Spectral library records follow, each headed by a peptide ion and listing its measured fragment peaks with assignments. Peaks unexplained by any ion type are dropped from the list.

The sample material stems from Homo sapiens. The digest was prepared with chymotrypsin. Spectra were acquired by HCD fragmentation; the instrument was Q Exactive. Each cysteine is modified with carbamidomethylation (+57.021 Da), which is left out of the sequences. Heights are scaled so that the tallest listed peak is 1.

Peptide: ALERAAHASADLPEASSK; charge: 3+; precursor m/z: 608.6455
129.103 [0.45] = y1-H2O;
227.102 [0.10] = int. PE;
234.144 [0.19] = y2;
309.657 [0.10] = y6++;
321.179 [0.10] = y3;
375.206 [0.62] = b7++;
410.724 [0.24] = b8++;
445.235 [0.13] = b9-H2O++;
454.239 [0.20] = b9++;
455.211 [0.12] = int. DLPE;
480.753 [0.10] = b10-H2O++;
547.271 [1.00] = b11++;
602.643 [0.18] = parent-H2O+++;
602.977 [0.29] = parent-H2O+++ isotope;
603.817 [0.24] = b12++;
612.346 [0.29] = b6;
618.307 [0.58] = y6;
731.391 [0.19] = y7;
749.409 [0.23] = b7;
846.419 [0.29] = y8;
1004.495 [0.30] = y10;
1075.522 [0.14] = y11;
1206.615 [0.13] = b12
Confidence in the match: very high